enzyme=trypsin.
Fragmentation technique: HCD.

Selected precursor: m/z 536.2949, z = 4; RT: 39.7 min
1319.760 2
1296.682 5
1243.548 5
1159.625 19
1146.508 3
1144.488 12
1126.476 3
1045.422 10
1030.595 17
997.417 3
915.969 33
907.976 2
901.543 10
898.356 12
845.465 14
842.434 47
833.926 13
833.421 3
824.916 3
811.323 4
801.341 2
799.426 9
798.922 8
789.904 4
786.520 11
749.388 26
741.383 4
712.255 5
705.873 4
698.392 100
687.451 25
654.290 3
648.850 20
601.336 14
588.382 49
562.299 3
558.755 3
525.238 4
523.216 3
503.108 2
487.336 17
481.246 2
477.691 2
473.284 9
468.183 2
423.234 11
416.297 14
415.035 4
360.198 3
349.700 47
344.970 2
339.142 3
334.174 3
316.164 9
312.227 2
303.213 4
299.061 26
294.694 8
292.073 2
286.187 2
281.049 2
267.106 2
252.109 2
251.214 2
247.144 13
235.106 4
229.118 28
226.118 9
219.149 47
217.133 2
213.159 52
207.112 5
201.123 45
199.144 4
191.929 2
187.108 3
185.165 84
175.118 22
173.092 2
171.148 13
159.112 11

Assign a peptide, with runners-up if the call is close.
{"IVVFSVSNHEEDVVTALKR": "99%"}

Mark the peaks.
175.118 [y1] | 303.213 [y2] | 416.297 [y3] | 487.336 [y4] | 588.382 [y5] | 294.694 [y5^2] | 687.451 [y6] | 786.520 [y7] | 901.543 [y8] | 1030.595 [y9] | 1159.625 [y10] | 1296.682 [y11] | 648.850 [y11^2] | 705.873 [y12^2] | 749.388 [y13^2] | 798.922 [y14^2] | 842.434 [y15^2] | 915.969 [y16^2] | 213.159 [b2] | 312.227 [b3] | 286.187 [y2-17] | 789.904 [y14-18^2] | 833.421 [y15-18^2] | 833.926 [y15-17^2] | 185.165 [a2] | 159.112 [int. SV-28] | 171.148 [int. VV-28] | 173.092 [int. TA] | 187.108 [int. SV] | 199.144 [int. VV] | 201.123 [int. VT] | 207.112 [int. FS-28] | 219.149 [int. VF-28] | 235.106 [int. FS] | 247.144 [int. VF] | 252.109 [int. NH] | 267.106 [int. HE] | 316.164 [int. VFS-18] | 334.174 [int. VFS] | 339.142 [int. SNH] | 468.183 [int. SNHE] | 799.426 [y14^2 isotope]
Probable co-eluting peptide: DLFPQIGQR (2+, m/z 537.29): 229.118 [b2] | 360.198 [y3] | 473.284 [y4] | 601.336 [y5] | 698.392 [y6] | 845.465 [y7]